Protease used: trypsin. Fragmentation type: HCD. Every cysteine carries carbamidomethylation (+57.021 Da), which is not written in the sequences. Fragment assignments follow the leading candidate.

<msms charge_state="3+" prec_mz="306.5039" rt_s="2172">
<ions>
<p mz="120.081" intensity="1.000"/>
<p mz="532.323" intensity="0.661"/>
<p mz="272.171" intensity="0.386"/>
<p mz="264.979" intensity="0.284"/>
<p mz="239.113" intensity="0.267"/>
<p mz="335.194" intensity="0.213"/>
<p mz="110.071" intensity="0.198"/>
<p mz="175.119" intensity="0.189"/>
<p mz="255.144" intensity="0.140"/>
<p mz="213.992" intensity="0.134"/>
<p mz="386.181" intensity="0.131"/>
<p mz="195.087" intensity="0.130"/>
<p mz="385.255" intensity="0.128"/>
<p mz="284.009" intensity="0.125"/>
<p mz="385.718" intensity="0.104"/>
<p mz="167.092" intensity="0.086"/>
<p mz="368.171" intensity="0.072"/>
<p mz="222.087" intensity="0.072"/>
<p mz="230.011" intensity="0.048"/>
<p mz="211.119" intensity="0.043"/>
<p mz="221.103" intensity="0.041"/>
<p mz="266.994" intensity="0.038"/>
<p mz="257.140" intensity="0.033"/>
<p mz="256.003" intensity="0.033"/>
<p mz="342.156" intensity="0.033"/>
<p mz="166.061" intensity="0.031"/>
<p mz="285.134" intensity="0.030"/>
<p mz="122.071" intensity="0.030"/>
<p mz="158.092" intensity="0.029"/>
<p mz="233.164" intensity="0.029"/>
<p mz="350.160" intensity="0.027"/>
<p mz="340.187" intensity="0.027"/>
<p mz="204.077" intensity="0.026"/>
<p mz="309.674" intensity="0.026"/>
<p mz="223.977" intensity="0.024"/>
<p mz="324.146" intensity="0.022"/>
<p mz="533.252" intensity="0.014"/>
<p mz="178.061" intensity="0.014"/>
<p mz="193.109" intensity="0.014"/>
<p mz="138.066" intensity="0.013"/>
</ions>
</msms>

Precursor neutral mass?
Applying (m/z − 1.00728) × 3 yields 916.490 Da.

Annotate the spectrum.
y1 = 175.119, y2 = 272.171, y3 = 385.255, y4 = 532.323, y5++ = 335.194, y6++ = 385.718, b3 = 386.181, b4 = 533.252, y1-NH3 = 158.092, y2-NH3 = 255.144, b3-H2O = 368.171, internal TH-CO = 211.119, internal TH-H2O = 221.103, internal TH = 239.113, internal HF-CO = 257.140, internal HF = 285.134, immonium H = 110.071, immonium F = 120.081

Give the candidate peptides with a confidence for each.
FTHFLPR - almost certain, 99%

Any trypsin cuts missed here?
The peptide contains none.

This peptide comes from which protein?
Fibroblast growth factor 9 (FGF9, P31371), residues 184 to 190; the same sequence is also encoded elsewhere (other genes: 2).